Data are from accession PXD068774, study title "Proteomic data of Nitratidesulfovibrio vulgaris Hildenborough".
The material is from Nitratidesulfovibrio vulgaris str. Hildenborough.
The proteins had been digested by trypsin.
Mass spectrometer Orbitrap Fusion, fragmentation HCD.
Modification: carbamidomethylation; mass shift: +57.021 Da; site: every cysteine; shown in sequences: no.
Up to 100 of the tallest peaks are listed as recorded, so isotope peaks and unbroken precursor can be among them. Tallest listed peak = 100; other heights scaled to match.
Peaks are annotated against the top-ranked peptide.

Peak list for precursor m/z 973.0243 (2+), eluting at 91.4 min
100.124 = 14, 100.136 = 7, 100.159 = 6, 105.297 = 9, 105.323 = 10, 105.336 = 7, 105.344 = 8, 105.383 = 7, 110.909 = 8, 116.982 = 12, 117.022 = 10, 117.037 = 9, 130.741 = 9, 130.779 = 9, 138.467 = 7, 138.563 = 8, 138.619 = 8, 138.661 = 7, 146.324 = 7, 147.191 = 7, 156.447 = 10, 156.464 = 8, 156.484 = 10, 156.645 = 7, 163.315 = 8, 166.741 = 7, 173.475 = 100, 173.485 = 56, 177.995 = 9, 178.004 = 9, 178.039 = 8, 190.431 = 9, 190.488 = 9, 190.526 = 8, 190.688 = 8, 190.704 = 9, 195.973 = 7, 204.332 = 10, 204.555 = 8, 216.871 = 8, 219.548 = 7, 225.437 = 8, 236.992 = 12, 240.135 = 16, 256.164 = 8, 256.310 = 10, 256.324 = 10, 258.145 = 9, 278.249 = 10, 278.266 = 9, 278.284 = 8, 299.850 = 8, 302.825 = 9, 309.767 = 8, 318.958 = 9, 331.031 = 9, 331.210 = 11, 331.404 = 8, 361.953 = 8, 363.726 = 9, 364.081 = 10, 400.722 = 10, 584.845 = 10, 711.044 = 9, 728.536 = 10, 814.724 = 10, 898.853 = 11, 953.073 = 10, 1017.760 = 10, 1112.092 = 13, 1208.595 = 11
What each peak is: 331.210 y3 +GVR, 1208.595 y12, 258.145 b3 +AVS, 240.135 b3-H2O
What it could be: {"AVSVPVIASGDLFTAADGVR": "60%"}